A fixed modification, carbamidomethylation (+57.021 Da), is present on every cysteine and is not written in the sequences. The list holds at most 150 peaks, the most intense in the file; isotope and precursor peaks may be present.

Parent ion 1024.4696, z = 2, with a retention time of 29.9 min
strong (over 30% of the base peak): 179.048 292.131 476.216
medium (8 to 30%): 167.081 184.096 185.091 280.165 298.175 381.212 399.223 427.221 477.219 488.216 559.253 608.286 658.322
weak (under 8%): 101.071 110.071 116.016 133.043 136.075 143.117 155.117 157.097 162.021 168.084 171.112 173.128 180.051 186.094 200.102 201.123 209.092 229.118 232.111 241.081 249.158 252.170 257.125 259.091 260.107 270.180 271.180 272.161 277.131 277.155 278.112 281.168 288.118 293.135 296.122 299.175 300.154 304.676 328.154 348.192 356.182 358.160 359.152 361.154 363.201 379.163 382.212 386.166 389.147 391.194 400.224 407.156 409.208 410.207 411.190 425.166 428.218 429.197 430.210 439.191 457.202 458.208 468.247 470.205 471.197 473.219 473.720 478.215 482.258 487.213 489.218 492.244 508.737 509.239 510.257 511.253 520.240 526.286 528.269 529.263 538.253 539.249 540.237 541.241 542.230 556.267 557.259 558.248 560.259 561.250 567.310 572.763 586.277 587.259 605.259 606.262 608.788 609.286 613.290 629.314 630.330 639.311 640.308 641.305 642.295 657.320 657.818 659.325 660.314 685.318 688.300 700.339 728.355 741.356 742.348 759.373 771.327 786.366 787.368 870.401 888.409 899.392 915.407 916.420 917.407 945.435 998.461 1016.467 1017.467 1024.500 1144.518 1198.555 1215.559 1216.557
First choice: CVK(+100.02)AVTEGAQAVEEPSIC [99%]
Molecular formula: C84H138N22O33S2; Mass error: +0.4 ppm; Backbone bonds with an ion: 15 of 17; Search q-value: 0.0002; Source protein: NADH-ubiquinone oxidoreductase 75 kDa subunit, mitochondrial (Ndufs1, Q91VD9); Observed mass: 2046.925 Da; Order not fixed by the main ion series: C1-V2, V12-E13
Marked peaks:
476.216	y4+
179.048	y1+
292.131	y2+
280.165	int(PSI-H2O)
477.219	y4+ 13C
298.175	int(PSI)
488.216	b3+
167.081	int(PS-H2O)
185.091	int(PS)
559.253	b4+
658.322	b5+
608.286	b11++
399.223	int(VK(+100.02)A)
379.163	y3+
608.788	b11++ 13C
259.091	int(EE)
173.128	int(VT-CO)
201.123	int(VT)
508.737	b9++
300.154	int(K(+100.02)A)
232.111	a2+
133.043	a1+
659.325	b5+ 13C
541.241	b4-H2O+
605.259	y5+
470.205	b3-H2O+
458.208	y4-H2O+
229.118	int(VE)
157.097	int(PS-CO)
293.135	y2+ 13C
489.218	b3+ 13C
281.168	int(PSI-H2O) 13C
640.308	b5-H2O+
1016.467	b9+
560.259	b4+ 13C
358.160	int(VEE)
200.102	int(AQ)
1215.559	b11+
888.409	b7+
630.330	a5+
260.107	b2+
870.401	b7-H2O+
759.373	b6+
257.125	int(GAQ)
609.286	b11++ 13C2
171.112	int(AV)
542.230	b4-NH3+
509.239	b9++ 13C
180.051	y1+ 13C
945.435	b8+
241.081	int(EE-H2O)
143.117	int(AV-CO)
429.197	int(AVEE)
741.356	b6-H2O+
101.071	imm(Q)
1017.467	b9+ 13C
1216.557	b11+ 13C
168.084	int(PS-H2O) 13C
742.348	b6-NH3+
998.461	b9-H2O+
572.763	b10++
400.224	int(VK(+100.02)A) 13C
272.161	int(AVT)
1144.518	b10+
386.166	int(EGAQ)
606.262	y5+ 13C
186.094	int(PS) 13C
361.154	y3-H2O+
288.118	int(TEG)
1198.555	b11-NH3+

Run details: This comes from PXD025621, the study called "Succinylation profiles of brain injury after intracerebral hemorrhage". The analysed material came from Mus musculus. The sample: strain: C57BL/6; material: brain tissue; treatment: sham (saline injection); time: 3 days after surgery; extract: succinyllysine-enriched peptides. Enzyme used for proteolysis: trypsin. Instrument = Q Exactive HF; fragmentation = HCD.